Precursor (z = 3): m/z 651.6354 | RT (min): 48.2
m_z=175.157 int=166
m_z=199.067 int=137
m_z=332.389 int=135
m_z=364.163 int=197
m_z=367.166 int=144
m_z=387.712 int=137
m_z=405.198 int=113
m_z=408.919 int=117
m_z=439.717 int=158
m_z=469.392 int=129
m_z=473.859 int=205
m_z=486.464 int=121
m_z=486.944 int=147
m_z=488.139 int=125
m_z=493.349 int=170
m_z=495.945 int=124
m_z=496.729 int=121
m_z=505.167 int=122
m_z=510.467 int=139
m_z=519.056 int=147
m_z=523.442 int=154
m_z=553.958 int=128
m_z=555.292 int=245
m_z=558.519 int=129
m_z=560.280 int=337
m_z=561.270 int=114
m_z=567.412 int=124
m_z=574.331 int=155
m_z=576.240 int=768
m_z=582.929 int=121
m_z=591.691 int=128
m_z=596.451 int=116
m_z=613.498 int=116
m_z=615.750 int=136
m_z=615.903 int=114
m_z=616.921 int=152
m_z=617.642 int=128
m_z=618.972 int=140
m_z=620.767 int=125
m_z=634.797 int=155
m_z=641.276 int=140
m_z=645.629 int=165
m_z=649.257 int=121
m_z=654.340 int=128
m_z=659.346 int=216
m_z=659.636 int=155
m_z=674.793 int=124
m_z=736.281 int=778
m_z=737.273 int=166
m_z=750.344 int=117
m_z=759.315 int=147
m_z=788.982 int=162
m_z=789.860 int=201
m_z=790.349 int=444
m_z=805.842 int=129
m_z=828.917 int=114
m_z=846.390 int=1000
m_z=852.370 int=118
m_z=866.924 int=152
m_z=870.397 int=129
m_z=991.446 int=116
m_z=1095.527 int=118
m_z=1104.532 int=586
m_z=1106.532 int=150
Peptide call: [+57.0215]-GFLTERDDILC[+57.0215]PDC[+57.0215]GK
Confidence: 65%
Alternative assignments: other, probability 35%
Fragment assignments:
* 846.390 = y14^2
* 736.281 = y6
* 576.240 = y5
* 1104.532 = b9
* 789.860 = y13^2
* 364.163 = y3
* 645.629 = precursor-H2O^3
* 674.793 = y11^2
* 991.446 = b8

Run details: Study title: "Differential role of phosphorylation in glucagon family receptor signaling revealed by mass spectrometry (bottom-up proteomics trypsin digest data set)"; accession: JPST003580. Species sampled: Homo sapiens. Conditions of this sample: strain: FreeStyle 293-F; material: cells; treatment: biotinylated GCGR antagonist; dose: 1 µM; time: 10 min. Digestion: trypsin.